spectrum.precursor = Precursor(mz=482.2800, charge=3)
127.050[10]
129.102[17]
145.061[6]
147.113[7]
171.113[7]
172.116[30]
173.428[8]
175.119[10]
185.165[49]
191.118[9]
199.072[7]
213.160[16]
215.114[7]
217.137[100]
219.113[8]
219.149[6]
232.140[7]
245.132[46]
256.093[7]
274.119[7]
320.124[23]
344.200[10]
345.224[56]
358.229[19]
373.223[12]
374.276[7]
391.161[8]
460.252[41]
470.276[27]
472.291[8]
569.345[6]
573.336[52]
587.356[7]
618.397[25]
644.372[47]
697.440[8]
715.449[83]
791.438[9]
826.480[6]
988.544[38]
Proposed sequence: MLVIGSEPPFKVK
Conf.: 99%
Alternative assignments: none
Modifications: none
Chemical formula: C68H113N15O17S
Calculated mass: 1443.8160 Da
Mass error: +1.5 ppm
Explained intensity: 48%
Bond coverage: 7 of 12
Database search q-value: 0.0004
Order not fixed by the main ion series: M1-L2, G5-E7, P9-F10, K11-V12
Assignments:
129.102 y1-H2O
147.113 y1
217.137 a2
245.132 b2
344.200 b3
358.229 y6²⁺
373.223 int PFK
374.276 y3
470.276 int PPFK
472.291 int PFKV
569.345 int PPFKV
618.397 y5
715.449 y6
826.480 y7-H2O
988.544 y9
Likely co-fragmented peptide: GDFAIDIGR, 2+, precursor 482.25. Ions: y1 175.119, y2 232.140, b3 320.124, y3 345.224, b4 391.161, y4 460.252, y5 573.336, y6 644.372, y7 791.438

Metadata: Protease used: trypsin. Measured on Orbitrap Fusion (HCD).